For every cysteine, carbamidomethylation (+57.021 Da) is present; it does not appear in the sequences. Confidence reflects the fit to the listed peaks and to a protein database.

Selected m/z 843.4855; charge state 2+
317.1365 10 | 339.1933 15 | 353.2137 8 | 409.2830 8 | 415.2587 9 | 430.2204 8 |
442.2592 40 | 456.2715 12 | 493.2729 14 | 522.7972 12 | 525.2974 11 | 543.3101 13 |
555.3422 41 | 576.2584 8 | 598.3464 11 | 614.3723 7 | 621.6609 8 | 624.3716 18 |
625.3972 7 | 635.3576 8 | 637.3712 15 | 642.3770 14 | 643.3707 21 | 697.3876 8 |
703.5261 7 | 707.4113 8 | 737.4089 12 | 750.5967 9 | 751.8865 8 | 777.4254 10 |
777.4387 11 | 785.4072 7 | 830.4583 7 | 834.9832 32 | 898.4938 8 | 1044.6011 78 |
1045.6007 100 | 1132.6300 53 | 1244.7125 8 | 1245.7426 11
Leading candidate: VLTGALSPGLAADFLLK (90%)
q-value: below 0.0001 | Measured neutral mass: 1684.956 Da
Labelled peaks: y7+ 777.4387; y10+ 1044.6011; y10++ 522.7972; y12+ 1244.7125; y15++ 737.4089; b5+ 442.2592; b6+ 555.3422; b7+ 642.3770; b4-H2O+ 353.2137; y10+ isotope 1045.6007

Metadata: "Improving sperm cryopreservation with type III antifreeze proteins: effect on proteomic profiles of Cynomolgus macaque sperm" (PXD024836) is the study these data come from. Experimental condition: organism: Macaca fascicularis; material: sperm. Protease: trypsin. Instrument = timsTOF Pro.